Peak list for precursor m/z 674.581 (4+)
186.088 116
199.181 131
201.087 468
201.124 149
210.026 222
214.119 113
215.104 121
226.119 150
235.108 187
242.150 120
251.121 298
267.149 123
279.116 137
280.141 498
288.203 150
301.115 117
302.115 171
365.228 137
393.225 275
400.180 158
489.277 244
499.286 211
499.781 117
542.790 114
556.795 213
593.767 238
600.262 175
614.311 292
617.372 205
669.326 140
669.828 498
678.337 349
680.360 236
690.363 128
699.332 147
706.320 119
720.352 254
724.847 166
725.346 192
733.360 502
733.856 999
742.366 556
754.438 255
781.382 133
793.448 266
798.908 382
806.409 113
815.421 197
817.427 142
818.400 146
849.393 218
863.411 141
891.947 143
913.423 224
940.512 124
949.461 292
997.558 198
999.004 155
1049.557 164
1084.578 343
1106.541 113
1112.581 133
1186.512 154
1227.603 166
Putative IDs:
- AEVNADVVDWIQQDDGSVHKSINR - 0.99
Modified residues: none
Formula: C114H179N35O41
Calculated mass: 2694.2998 Da
Matched intensity: 58%
Bonds covered: 14 of 23
Source protein: Protein-glutamine gamma-glutamyltransferase 2 (TGM2, P21980)
Residues: 395-418
Observed mass: 2694.295 Da
Order taken from the database: A1-E2, V3-D6, G16-V18, S21-R24
Peaks accounted for:
  186.088 internal NA
  201.087 b2
  201.124 internal SI
  214.119 internal VN
  215.104 internal DV
  242.150 internal IQ
  301.115 internal NAD
  302.115 internal DW
  365.228 internal VHK
  400.180 internal VNAD
  489.277 y4
  499.286 y9++
  556.795 y10++
  600.262 b6
  614.311 y11++
  617.372 y5
  669.326 y12-H2O++
  669.828 y12-NH3++
  678.337 y12++
  699.332 b7
  733.360 y13-H2O++
  733.856 y13-NH3++
  742.366 y13++
  754.438 y6
  798.908 y14++
  891.947 y15++
  913.423 b9
  949.461 y16++
  997.558 y9
  999.004 y17++
  1112.581 y10
  1227.603 y11

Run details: In terms of species, the sample is from Homo sapiens. The sample: material: lung tissue; clinical group: lung adenocarcinoma tumor; method: nanoLC-MS/MS, Q Exactive Plus, data-dependent, label-free. Fragmentation method: HCD.